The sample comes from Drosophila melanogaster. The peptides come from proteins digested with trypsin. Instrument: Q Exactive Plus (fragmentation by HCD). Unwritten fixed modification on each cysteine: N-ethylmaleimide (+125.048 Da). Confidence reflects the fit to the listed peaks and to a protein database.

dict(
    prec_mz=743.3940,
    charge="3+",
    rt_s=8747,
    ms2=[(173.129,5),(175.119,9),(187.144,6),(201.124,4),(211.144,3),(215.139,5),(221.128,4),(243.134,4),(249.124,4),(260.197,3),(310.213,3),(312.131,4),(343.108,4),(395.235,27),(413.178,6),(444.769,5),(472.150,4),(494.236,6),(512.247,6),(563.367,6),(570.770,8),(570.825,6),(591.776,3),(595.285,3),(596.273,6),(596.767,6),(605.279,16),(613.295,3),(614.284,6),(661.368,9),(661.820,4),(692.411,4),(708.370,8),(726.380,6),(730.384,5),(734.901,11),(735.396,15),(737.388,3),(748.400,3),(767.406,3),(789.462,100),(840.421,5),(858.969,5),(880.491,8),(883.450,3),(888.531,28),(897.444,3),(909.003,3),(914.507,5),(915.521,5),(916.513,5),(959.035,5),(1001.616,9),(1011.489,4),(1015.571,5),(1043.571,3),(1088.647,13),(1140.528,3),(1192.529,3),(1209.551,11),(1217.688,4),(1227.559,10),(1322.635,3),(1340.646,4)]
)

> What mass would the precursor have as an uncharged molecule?
2227.160 Da, obtained as 3 × (m/z − 1.00728).

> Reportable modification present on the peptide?
None.

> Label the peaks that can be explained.
563.367 [y4]; 692.411 [y5 +E]; 789.462 [y6 +P]; 395.235 [y6^2]; 888.531 [y7 +V]; 444.769 [y7^2]; 1001.616 [y8 +I]; 1088.647 [y9 +S]; 1217.688 [y10 +E]; 858.969 [y15^2]; 959.035 [y17^2 +TV]; 312.131 [b3 +SSH]; 413.178 [b4 +T]; 512.247 [b5 +V]; 613.295 [b6 +T]; 726.380 [b7 +I]; 840.421 [b8 +N]; 897.444 [b9 +G]; 1011.489 [b10 +N]; 1140.528 [b11 +E]; 570.770 [b11^2]; 1227.559 [b12 +S]; 614.284 [b12^2]; 1340.646 [b13 +I]; 494.236 [b5-H2O]; 595.285 [b6-H2O]; 708.370 [b7-H2O]; 1209.551 [b12-H2O]; 605.279 [b12-H2O^2]; 1322.635 [b13-H2O]; 661.820 [b13-H2O^2]; 737.388 [precursor-H2O^3]; 173.129 [int TV-CO]; 187.144 [int TI-CO]; 201.124 [int TV]; 215.139 [int TI]; 243.134 [int EI]; 310.213 [int IVP]

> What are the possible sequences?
{"SSHTVTINGNESIVPEIFRK": "99%"}